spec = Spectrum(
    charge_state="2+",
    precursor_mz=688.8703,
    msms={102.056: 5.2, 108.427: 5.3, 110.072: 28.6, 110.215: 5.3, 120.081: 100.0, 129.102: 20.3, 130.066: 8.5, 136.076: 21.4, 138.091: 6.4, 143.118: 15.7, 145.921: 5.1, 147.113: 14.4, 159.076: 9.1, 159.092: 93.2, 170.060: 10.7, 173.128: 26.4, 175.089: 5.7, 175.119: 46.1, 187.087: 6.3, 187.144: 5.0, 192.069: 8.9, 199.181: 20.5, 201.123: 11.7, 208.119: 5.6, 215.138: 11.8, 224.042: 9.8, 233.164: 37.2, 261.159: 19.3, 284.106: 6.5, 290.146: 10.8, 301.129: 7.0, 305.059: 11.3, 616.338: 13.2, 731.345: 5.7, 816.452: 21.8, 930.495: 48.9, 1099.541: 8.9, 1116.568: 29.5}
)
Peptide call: LFWNSLNVIDR (firm)
Mods: none
Chemical formula: C64H97N17O17
Theoretical neutral mass: 1375.7248 Da
Explained intensity: 65%
Protein's organism: Bacillus subtilis
Measured neutral mass: 1375.726 Da
Residues whose order the peaks leave open: L1-F2, S5-L6, N7-I9
Fragment assignments: y1+ at 175.12; y2+ at 290.15; y5+ at 616.34; y7+ at 816.45; y8+ at 930.50; y9+ at 1116.57; b2+ at 261.16; y9-NH3+ at 1099.54; a2+ at 233.16; SL-CO internal at 173.13; SL internal at 201.12; WN internal at 301.13; imm. F at 120.08; imm. W at 159.09

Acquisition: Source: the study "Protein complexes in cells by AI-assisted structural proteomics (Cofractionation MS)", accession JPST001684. Sample source (organism): Bacillus subtilis subsp. subtilis str. 168. Sample conditions: strain: 168. The peptides come from proteins digested with trypsin. Data were collected on Q Exactive.